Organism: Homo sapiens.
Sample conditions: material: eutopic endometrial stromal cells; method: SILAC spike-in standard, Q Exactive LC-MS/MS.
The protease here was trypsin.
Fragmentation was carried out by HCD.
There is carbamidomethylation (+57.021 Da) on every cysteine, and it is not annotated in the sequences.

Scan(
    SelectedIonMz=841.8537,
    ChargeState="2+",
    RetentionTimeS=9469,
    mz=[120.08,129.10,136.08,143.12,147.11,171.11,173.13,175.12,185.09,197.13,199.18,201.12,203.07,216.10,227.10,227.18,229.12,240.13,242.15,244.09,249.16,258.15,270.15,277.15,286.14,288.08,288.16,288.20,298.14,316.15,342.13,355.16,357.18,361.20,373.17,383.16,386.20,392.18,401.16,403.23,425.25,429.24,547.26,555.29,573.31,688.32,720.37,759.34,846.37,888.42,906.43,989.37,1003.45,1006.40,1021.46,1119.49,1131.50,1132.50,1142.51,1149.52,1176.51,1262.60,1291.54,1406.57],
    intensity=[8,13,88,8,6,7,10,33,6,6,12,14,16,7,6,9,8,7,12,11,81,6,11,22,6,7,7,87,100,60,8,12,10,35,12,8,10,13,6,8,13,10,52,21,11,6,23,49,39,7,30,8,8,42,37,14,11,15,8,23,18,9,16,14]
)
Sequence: YLDN(deam)GLCSPDGEWR (confidence 0.99)
Modified residues: deamidation on N4 | Calculated monoisotopic mass: 1681.7042 Da | Error: -6.8 ppm | From protein: Alpha-L-iduronidase (IDUA, P35475) | Location: 475-488 | Taxon: Homo sapiens | Observed mass: 1681.693 Da | Order taken from the database: Y1-L2, P9-D10, G11-E12
Fragment annotation: 175.12 [y1]; 361.20 [y2]; 547.26 [y4]; 759.34 [y6]; 846.37 [y7]; 1006.40 [y8]; 1119.49 [y9]; 1176.51 [y10]; 1291.54 [y11]; 1406.57 [y12]; 277.15 [b2]; 392.18 [b3]; 989.37 [y8-17]; 249.16 [a2]; 143.12 [internal GL-28]; 171.11 [internal GL]; 185.09 [internal SP]; 201.12 [internal LD-28]; 229.12 [internal LD]; 286.14 [internal N(deam)GL]; 288.08 [internal DN(deam)G]; 136.08 [Y immonium]